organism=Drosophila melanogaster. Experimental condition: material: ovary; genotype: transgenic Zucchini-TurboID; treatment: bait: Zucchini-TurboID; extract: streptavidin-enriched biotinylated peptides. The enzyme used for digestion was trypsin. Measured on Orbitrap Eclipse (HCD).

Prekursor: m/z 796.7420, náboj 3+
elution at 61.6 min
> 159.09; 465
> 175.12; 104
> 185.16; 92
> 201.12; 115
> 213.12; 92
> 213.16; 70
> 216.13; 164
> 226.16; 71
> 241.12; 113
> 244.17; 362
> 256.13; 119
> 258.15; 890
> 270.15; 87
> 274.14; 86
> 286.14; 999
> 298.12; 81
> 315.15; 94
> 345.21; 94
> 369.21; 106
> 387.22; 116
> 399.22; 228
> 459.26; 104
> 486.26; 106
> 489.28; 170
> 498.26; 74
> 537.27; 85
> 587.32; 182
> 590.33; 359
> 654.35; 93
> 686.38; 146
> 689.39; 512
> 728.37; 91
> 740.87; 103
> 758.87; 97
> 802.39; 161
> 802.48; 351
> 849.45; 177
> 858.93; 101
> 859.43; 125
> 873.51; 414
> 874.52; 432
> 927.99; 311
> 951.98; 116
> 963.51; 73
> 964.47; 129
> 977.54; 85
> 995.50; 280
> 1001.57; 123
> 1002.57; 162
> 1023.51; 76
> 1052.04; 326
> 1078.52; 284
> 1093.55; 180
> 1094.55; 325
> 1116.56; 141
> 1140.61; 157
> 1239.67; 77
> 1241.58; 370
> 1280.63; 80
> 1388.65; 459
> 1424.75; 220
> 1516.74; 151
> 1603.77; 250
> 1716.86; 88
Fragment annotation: y2 +PK at 244.17, y3 +T at 345.21, y4 +N at 459.26, y5 +Q at 587.32, y6 +V at 686.38, y7 +Y at 849.45, y8 +D at 964.47, y9 +N at 1078.52, y10 +Y at 1241.58, y11 +F at 1388.65, y12 +K at 1516.74, y12^2+ at 758.87, y13 +S at 1603.77, y13^2+ at 802.39, y14 +I at 1716.86, y14^2+ at 858.93, y16^2+ +SV at 951.98, y17^2+ +S at 995.50, y18^2+ +L at 1052.04, y19^2+ +E at 1116.56, b2 +(+57.02)-VE at 286.14, b3 +L at 399.22, b4 +S at 486.26, b12 at 1424.75, y2-18 at 226.16, b6-18 at 654.35, a2 at 258.15, internal-VI-28 at 185.16, internal-LS at 201.12, internal-VI at 213.16, internal-SK at 216.13, internal-SSV-18 at 256.13, internal-SSV at 274.14, internal-LSSV at 387.22, y14^2+ isotope at 859.43
Matches: {"(+57.02)-VELSSVISKFYNDYVQNTPK": "85%", "something else": "15%"}
Modified residues: carbamidomethylation on the N-terminus
Calculated mass: 2387.2009 Da
Mass error: +1.4 ppm
Explained intensity: 58%
Bond coverage: 17 of 19
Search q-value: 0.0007
Protein match: Dolichyl-diphosphooligosaccharide--protein glycosyltransferase subunit DAD1 (Dad1, Q9VLM5)
Location: 2-21
Order not shown by the fragments: S5-V6, P19-K20